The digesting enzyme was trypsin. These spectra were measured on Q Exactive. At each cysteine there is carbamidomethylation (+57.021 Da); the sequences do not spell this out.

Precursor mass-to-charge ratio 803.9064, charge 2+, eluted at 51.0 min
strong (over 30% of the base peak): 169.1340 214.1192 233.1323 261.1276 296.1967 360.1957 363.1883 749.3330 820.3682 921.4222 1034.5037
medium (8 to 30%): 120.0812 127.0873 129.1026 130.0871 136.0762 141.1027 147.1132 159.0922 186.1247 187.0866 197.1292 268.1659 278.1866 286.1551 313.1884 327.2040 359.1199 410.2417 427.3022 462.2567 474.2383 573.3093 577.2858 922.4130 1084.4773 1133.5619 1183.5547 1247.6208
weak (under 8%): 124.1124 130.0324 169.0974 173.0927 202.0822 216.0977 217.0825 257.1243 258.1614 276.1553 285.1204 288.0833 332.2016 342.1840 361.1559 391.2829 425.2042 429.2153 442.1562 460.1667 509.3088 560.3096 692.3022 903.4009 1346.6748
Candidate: M[+15.9949]LVNVLTAGDDVSEK
Confidence in the match: high
Elemental formula: C67H115N17O26S
Mass error: +3.9 ppm
Bonds covered: 13 of 14
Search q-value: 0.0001
Protein match: Thioredoxin-like fold domain-containing protein (HMPREF9195_00896, A0AA87TFA6)
Precursor neutral mass: 1605.798 Da
Explained peaks:
y1-H2O	129.1026
y1-NH3	130.0871
y1	147.1132
internal TA	173.0927
internal VN-CO	186.1247
b2-CH4SO	197.1292
internal VN	214.1192
internal SE	217.0825
a2	233.1323
b2	261.1276
y2	276.1553
internal GDD	288.0833
b3-CH4SO	296.1967
internal VNV	313.1884
internal LVN	327.2040
a3	332.2016
b3-H2O	342.1840
internal AGDD	359.1199
b3	360.1957
y3	363.1883
b4-CH4SO	410.2417
y4	462.2567
b4	474.2383
b5-CH4SO	509.3088
b5	573.3093
y5	577.2858
y6	692.3022
y7	749.3330
y8	820.3682
y9-H2O	903.4009
y9	921.4222
y10	1034.5037
y11	1133.5619
y12	1247.6208
y13	1346.6748